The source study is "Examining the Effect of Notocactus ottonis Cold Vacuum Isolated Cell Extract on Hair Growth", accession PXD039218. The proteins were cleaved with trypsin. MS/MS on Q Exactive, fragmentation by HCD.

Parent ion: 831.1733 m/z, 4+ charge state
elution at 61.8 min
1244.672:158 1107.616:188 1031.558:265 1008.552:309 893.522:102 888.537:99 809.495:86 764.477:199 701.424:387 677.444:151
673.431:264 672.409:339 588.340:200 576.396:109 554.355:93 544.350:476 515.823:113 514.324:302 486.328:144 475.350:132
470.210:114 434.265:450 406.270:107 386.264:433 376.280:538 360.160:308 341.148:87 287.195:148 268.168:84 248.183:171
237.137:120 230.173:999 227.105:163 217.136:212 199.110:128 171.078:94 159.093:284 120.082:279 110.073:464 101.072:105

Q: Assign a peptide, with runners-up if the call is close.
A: WK(tmt)QPFDPENTEEAEFHVDESTTVK(tmt)
Assignment confidence: 99%
Could also be: -

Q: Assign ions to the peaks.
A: {"immonium Q": 101.072, "immonium H": 110.073, "immonium F": 120.082, "immonium W": 159.093, "int(PE-CO)": 199.110, "int(PE)": 227.105, "whole tag": 230.173, "int(HV)": 237.137, "int(PEN)": 341.148, "int(PFD)": 360.160, "y1": 376.280, "y2": 475.350, "int(K(tmt)Q)": 486.328, "b2": 544.350, "y3": 576.396, "b3": 672.409, "y4": 677.444, "y5": 764.477, "y6": 893.522, "y7": 1008.552, "b6": 1031.558, "y8": 1107.616, "y9": 1244.672}

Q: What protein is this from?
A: Alpha-1-antitrypsin 1-4 (Serpina1d, Q00897, Mus musculus), residues 212 to 235.

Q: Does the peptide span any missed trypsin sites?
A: Total missed: 1 (after K2).

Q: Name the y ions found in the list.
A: y1, y2, y3, y4, y5, y6, y7, y8 and y9.